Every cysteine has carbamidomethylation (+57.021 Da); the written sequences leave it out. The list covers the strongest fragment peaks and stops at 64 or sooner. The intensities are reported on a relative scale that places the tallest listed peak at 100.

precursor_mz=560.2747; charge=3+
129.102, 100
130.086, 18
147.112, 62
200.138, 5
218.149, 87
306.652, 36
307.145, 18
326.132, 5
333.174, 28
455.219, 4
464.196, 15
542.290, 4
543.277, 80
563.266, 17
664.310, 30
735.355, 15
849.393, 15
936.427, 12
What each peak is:
147.112	y1 +K
464.196	y4 +DSD
563.266	y5 +V
664.310	y6 +T
735.355	y7 +A
849.393	y8 +N
936.427	y9 +S
129.102	y1-H2O
130.086	y1-NH3
306.652	b5-H2O++
307.145	b5-NH3++
Top hit: QHLHNLSNATVDSDK
How sure: 0.99
PTMs: none
Calculated mass: 1677.8071 Da
Mass error: -2.8 ppm
Matched intensity: 61%
Backbone bonds with an ion: 7 of 14
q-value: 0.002
From protein: Pilin assembly protein (PP_1504, Q88MR5)
Residues: 111-125
Species: Pseudomonas putida

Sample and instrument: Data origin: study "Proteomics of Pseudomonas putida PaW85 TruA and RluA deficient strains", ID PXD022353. Sample from Pseudomonas putida KT2440. Experimental condition: strain: PaW85 (KT2440 isogenic); material: whole cells; genotype: truA deletion; medium: M9 glucose + casamino acids; time: mid-log phase. The enzyme used for digestion was trypsin. Spectra from LTQ Orbitrap XL.